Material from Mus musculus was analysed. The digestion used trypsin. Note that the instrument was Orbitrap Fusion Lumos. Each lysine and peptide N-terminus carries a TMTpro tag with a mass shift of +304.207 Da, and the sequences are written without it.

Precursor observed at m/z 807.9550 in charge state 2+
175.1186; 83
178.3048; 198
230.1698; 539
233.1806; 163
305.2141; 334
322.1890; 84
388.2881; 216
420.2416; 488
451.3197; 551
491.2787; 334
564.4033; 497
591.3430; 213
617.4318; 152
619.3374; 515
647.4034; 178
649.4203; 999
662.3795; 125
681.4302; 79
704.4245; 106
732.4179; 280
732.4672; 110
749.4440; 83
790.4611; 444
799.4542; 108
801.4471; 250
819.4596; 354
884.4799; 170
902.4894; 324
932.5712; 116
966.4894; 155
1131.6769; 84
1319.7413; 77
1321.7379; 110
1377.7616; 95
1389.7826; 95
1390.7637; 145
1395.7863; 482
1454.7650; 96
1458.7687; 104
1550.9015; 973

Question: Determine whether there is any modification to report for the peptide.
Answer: Yes, it bears oxidation on M6.

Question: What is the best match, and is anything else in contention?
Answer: DAQLSM[+15.9949]PTK
Certainty: high
Not ruled out: none found

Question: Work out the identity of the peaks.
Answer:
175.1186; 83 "unassigned"
178.3048; 198 "unassigned"
230.1698; 539 "unassigned"
233.1806; 163 "unassigned"
305.2141; 334 "tag ion"
322.1890; 84 "unassigned"
388.2881; 216 "unassigned"
420.2416; 488 "b1"
451.3197; 551 "y1"
491.2787; 334 "b2"
564.4033; 497 "unassigned"
591.3430; 213 "a3"
617.4318; 152 "unassigned"
619.3374; 515 "b3"
647.4034; 178 "unassigned"
649.4203; 999 "y3"
662.3795; 125 "unassigned"
681.4302; 79 "unassigned"
704.4245; 106 "a4"
732.4179; 280 "b4"
732.4672; 110 "unassigned"
749.4440; 83 "unassigned"
790.4611; 444 "unassigned"
799.4542; 108 "unassigned"
801.4471; 250 "b5-H2O"
819.4596; 354 "b5"
884.4799; 170 "unassigned"
902.4894; 324 "b6-CH4SO"
932.5712; 116 "y6-CH4SO"
966.4894; 155 "b6"
1131.6769; 84 "y8-CH4SO"
1319.7413; 77 "unassigned"
1321.7379; 110 "unassigned"
1377.7616; 95 "unassigned"
1389.7826; 95 "unassigned"
1390.7637; 145 "unassigned"
1395.7863; 482 "unassigned"
1454.7650; 96 "unassigned"
1458.7687; 104 "unassigned"
1550.9015; 973 "unassigned"

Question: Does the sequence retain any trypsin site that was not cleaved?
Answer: Count: 0.

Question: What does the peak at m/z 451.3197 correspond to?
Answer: The signal at m/z 451.3197 is annotated y1: the last residue (K), charge 1+.

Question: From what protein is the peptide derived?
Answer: Collagen alpha-1(V) chain (Col5a1, O88207), residues 80 to 88.